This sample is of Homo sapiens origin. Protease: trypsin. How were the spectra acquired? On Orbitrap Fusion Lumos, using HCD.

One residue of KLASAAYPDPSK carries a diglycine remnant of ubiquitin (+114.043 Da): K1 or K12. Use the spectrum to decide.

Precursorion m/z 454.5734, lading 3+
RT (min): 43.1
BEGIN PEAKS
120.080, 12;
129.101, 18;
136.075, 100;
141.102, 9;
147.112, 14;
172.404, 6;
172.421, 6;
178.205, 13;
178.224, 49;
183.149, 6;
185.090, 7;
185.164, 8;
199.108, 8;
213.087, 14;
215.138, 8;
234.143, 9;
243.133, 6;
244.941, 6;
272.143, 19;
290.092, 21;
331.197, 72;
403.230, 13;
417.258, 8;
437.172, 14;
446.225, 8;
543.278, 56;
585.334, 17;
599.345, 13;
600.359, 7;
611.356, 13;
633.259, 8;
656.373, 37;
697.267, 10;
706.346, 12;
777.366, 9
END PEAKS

Supporting ion data: y3 at 331.197, y5 at 543.278 and b6 at 656.373. Fit: K1, not K12. The modification is located at K1, i.e. K(+114.04)LASAAYPDPSK.

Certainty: 0.99
Peaks accounted for: y1-H2O 129.101, imm Y 136.075, y1 147.112, PS internal 185.090, PD internal 213.087, y2 234.143, y5++ 272.143, y3 331.197, y4 446.225, y5 543.278, b5 585.334, b6 656.373, y6 706.346, y7 777.366